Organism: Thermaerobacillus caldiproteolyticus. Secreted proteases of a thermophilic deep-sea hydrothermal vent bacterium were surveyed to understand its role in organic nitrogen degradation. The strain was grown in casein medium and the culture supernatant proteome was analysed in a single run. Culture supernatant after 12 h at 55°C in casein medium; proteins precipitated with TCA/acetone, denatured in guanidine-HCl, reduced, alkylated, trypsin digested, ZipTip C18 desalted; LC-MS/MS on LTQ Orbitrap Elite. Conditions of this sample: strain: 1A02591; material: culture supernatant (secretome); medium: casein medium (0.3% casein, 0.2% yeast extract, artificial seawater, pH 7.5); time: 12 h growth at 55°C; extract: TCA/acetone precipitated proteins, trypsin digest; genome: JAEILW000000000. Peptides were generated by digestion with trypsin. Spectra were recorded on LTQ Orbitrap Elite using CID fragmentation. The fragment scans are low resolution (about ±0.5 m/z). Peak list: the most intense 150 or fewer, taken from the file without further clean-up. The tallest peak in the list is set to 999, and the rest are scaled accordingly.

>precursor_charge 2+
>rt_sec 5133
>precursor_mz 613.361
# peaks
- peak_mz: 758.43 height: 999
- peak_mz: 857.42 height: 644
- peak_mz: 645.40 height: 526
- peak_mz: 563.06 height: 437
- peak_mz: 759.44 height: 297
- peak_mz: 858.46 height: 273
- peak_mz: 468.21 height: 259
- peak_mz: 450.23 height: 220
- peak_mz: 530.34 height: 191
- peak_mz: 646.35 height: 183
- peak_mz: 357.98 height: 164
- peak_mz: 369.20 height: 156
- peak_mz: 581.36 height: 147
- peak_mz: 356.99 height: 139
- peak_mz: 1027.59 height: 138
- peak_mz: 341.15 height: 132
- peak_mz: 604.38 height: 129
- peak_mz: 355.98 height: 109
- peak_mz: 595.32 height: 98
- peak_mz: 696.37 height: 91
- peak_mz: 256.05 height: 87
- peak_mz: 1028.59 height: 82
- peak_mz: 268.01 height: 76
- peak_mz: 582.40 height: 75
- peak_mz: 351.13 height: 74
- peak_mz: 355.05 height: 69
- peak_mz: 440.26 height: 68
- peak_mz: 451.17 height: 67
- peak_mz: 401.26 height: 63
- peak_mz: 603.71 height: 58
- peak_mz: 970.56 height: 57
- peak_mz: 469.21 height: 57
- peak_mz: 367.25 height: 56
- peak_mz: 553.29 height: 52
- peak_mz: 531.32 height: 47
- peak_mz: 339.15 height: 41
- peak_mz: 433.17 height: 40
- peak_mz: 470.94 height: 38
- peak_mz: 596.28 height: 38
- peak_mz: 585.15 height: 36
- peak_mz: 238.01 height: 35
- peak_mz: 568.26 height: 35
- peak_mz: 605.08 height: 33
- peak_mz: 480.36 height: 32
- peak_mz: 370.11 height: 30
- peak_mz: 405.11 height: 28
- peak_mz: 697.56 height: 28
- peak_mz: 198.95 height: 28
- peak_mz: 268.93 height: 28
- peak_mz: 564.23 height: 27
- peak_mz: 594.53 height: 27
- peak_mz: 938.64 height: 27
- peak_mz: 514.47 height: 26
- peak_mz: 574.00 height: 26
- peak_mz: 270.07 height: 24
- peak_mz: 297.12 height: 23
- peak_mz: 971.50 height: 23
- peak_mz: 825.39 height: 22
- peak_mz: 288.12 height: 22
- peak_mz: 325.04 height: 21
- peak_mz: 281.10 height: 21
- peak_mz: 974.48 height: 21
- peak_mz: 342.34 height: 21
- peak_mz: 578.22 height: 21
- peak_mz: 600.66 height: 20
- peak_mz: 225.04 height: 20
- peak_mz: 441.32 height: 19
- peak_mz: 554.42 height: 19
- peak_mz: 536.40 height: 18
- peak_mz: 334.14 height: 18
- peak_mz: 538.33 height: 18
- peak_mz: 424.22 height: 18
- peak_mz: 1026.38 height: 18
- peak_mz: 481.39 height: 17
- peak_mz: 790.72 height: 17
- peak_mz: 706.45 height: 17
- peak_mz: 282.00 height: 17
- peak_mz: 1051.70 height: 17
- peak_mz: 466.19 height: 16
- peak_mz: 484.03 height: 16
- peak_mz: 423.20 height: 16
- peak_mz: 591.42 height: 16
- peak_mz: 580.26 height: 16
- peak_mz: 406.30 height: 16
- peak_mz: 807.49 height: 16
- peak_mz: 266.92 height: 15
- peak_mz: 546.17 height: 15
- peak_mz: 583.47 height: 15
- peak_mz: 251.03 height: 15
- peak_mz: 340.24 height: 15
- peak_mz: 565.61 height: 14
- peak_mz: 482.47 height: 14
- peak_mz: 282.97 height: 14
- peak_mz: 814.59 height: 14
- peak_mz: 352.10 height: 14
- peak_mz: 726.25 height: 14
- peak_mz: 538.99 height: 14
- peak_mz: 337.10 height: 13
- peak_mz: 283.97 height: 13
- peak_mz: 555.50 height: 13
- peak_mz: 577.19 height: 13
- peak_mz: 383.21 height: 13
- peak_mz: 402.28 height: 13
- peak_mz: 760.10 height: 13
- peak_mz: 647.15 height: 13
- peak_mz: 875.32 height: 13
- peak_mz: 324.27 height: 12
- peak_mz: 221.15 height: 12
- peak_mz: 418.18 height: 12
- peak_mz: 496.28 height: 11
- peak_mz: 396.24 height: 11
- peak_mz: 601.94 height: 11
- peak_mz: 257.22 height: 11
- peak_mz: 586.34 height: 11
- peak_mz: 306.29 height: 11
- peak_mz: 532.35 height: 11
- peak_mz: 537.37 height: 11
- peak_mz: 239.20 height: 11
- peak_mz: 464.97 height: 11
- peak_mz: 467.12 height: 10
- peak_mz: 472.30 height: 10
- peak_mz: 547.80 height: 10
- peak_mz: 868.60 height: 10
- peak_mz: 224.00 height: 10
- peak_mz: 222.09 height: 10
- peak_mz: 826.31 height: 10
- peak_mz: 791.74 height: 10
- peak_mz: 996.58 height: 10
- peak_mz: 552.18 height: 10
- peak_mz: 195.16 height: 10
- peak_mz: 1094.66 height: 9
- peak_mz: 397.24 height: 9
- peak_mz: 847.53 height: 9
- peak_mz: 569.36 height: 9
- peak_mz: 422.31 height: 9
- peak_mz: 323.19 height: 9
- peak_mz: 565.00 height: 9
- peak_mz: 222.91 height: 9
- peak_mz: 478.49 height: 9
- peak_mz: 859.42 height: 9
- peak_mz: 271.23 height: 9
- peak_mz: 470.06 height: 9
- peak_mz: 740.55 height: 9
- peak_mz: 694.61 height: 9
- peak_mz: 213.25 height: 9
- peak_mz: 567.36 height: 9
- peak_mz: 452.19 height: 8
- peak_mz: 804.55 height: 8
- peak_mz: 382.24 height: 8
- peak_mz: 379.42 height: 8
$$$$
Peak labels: 288.12 (y2 +LR); 401.26 (y3 +L); 530.34 (y4 +E); 645.40 (y5 +N[Deamidated]); 758.43 (y6 +I); 857.42 (y7 +V); 970.56 (y8 +L); 1027.59 (y9 +G); 563.06 (y10++ +P); 256.05 (b3 +TPG); 369.20 (b4 +L); 468.21 (b5 +V); 581.36 (b6 +I); 696.37 (b7 +N[Deamidated]); 825.39 (b8 +E); 938.64 (b9 +L); 238.01 (b3-H2O); 351.13 (b4-H2O); 450.23 (b5-H2O); 341.15 (a4); 440.26 (a5); 604.38 (precursor-H2O++); 352.10 (b4-H2O isotope); 370.11 (b4 isotope); 402.28 (y3 isotope); 451.17 (b5-H2O isotope); 469.21 (b5 isotope); 531.32 (y4 isotope); 582.40 (b6 isotope); 646.35 (y5 isotope); 697.56 (b7 isotope); 759.44 (y6 isotope); 826.31 (b8 isotope); 858.46 (y7 isotope); 971.50 (y8 isotope); 1028.59 (y9 isotope)
Proposed peptide: TPGLVIN[Deamidated]ELLR
Reliability: very high, 99%
Calculated mass: 1224.7078 Da
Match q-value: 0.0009
Measured neutral mass: 1224.707 Da